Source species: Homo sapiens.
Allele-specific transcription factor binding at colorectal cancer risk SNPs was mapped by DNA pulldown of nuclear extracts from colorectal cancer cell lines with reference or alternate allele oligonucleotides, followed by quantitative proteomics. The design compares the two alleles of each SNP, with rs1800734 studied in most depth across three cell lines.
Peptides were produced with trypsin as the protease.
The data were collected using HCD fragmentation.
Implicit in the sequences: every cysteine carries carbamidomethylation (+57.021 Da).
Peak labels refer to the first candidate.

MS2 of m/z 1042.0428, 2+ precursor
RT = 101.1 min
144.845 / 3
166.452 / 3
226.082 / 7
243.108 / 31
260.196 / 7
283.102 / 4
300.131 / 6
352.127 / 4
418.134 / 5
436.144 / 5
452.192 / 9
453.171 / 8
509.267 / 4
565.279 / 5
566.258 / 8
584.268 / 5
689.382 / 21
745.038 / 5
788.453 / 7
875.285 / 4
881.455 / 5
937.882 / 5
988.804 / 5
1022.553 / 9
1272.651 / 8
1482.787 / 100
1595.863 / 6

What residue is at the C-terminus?
The residue is lysine (K).

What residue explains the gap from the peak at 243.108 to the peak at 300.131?
Subtraction gives 57.023, which matches the residue mass of glycine (G) (57.021).

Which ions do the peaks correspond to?
y2 260.196, y6 689.382, y7 788.453, y9 1022.553, y11 1272.651, y13 1482.787, y14 1595.863, b2 243.108, b3 300.131, b2-NH3 226.082, b3-NH3 283.102, b6-NH3 584.268

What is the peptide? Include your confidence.
NQGSTLPLSYSFVSVQDLK, 99%